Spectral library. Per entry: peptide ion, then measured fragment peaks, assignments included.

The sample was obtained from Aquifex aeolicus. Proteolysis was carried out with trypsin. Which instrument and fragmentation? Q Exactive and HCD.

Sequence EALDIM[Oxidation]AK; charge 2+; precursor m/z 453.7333
peak 150.0671 I=98
peak 155.0814 I=215
peak 157.1340 I=118
peak 168.7725 I=86
peak 169.0961 I=72
peak 169.1326 I=102
peak 173.0920 I=305 <a2>
peak 175.1191 I=543
peak 183.0761 I=221 <b2-H2O>
peak 183.1123 I=146
peak 183.1491 I=157
peak 185.1649 I=191
peak 186.1223 I=78
peak 187.1435 I=84
peak 197.1294 I=80
peak 198.0877 I=82
peak 199.1805 I=990
peak 200.1023 I=186
peak 201.0873 I=176 <b2>
peak 201.1230 I=194 <y2-NH3>
peak 217.1337 I=79
peak 218.1503 I=190 <y2>
peak 227.1756 I=365
peak 229.1185 I=212
peak 234.1434 I=128
peak 235.1437 I=602
peak 249.1611 I=149
peak 251.0995 I=72
peak 251.1670 I=96
peak 258.1441 I=77
peak 260.1983 I=104
peak 263.1377 I=357
peak 268.1660 I=92
peak 275.1685 I=68
peak 288.1562 I=77
peak 301.1870 I=124 <y3-CH4SO>
peak 315.2064 I=74
peak 332.1940 I=169
peak 338.1823 I=420
peak 339.2461 I=92
peak 347.2251 I=131
peak 365.1838 I=283 <y3>
peak 365.2219 I=152
peak 376.2211 I=102
peak 428.2614 I=192
peak 431.2612 I=227
peak 434.1560 I=69
peak 447.5672 I=86
peak 451.2687 I=114
peak 478.2682 I=263 <y4>
peak 492.2572 I=96
peak 492.7055 I=74
peak 529.2969 I=369 <y5-CH4SO>
peak 530.3287 I=286
peak 543.2863 I=143
peak 564.3549 I=80
peak 565.3574 I=85
peak 575.2925 I=88 <y5-H2O>
peak 593.2969 I=682 <y5>
peak 607.2888 I=308
peak 609.3633 I=178
peak 614.3253 I=967
peak 642.3803 I=142 <y6-CH4SO>
peak 643.4119 I=471
peak 661.4050 I=157
peak 678.3217 I=999
peak 706.3821 I=282 <y6>
peak 708.4299 I=223
peak 727.4091 I=263
peak 791.4097 I=361
peak 806.4783 I=149
Probability: 99%

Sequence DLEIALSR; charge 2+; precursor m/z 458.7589
peak 157.1334 I=33
peak 159.0914 I=53
peak 167.0553 I=54
peak 169.0966 I=32
peak 169.1334 I=58
peak 170.0607 I=24
peak 173.0558 I=42
peak 173.1280 I=118
peak 175.1189 I=128 <y1>
peak 183.1126 I=65
peak 185.1647 I=65
peak 186.1234 I=38
peak 187.1439 I=61
peak 197.1280 I=91
peak 199.1807 I=40
peak 201.1233 I=999 <a2>
peak 215.1390 I=105 <internal-LE-CO>
peak 225.0432 I=79
peak 226.1206 I=29
peak 229.0975 I=35
peak 229.1183 I=271 <b2>
peak 239.0947 I=88
peak 243.1345 I=59 <internal-LE>
peak 245.1265 I=48 <y2-NH3>
peak 249.1235 I=34
peak 260.1962 I=53
peak 262.1509 I=98 <y2>
peak 272.1729 I=26
peak 299.0619 I=59
peak 358.1611 I=104 <b3>
peak 371.1904 I=40
peak 375.2370 I=87 <y3>
peak 446.2724 I=316 <y4>
peak 471.2469 I=31 <b4>
peak 502.3253 I=75
peak 559.3557 I=347 <y5>
peak 574.3311 I=40
peak 613.3583 I=95
peak 630.3809 I=99
peak 670.3853 I=44 <y6-H2O>
peak 688.3987 I=504 <y6>
peak 715.4365 I=59
peak 818.3997 I=30
peak 838.4393 I=51
Probability: 99%